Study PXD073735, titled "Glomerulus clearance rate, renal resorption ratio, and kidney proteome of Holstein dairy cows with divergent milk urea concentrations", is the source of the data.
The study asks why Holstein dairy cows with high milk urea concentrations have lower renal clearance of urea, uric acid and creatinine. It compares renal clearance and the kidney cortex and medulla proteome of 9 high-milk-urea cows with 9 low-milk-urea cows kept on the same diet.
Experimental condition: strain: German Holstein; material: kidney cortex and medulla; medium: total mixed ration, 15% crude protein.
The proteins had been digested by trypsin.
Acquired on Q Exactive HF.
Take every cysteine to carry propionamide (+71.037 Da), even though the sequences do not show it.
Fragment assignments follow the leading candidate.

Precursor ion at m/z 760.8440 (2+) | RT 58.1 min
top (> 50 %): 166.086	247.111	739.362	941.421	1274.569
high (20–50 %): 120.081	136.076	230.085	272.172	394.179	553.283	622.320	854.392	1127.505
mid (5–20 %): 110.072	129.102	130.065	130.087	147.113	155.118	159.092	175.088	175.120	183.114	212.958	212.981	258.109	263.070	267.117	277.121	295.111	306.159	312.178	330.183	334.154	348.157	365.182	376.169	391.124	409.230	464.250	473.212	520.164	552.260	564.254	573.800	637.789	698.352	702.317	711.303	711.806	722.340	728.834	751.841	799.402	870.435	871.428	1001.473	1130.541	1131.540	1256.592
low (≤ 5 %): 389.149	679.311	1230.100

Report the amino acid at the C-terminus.
Residue: arginine (R).

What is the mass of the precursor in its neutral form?
(m/z − 1.00728) × 2 = 1519.673 Da.

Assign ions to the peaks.
175.120 y1, 272.172 y2, 409.230 y3, 553.283 y5, 739.362 y6, 854.392 y7, 941.421 y8, 1127.505 y9, 564.254 y9(2+), 1274.569 y10, 637.789 y10(2+), 711.303 y11(2+), 247.111 b2, 394.179 b3, 722.340 y6-NH3, 679.311 y11-CH4SO(2+), 183.114 b2-CH4SO, 330.183 b3-CH4SO, 376.169 b3-H2O, 751.841 precursor-H2O(2+), 267.117 M(+15.99)F-CO internal, 295.111 M(+15.99)F internal, 306.159 FW-CO internal, 334.154 FW internal, 389.149 WSD internal, 110.072 Imm-H, 120.081 Imm-F, 159.092 Imm-W, 711.806 y11(2+) iso1

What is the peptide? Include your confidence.
VM(+15.99)FWSDWGSHPR
Posterior probability: 0.99

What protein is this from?
Low-density lipoprotein receptor-related protein 2 (LRP2, F1N6H1), residues 1567 to 1578.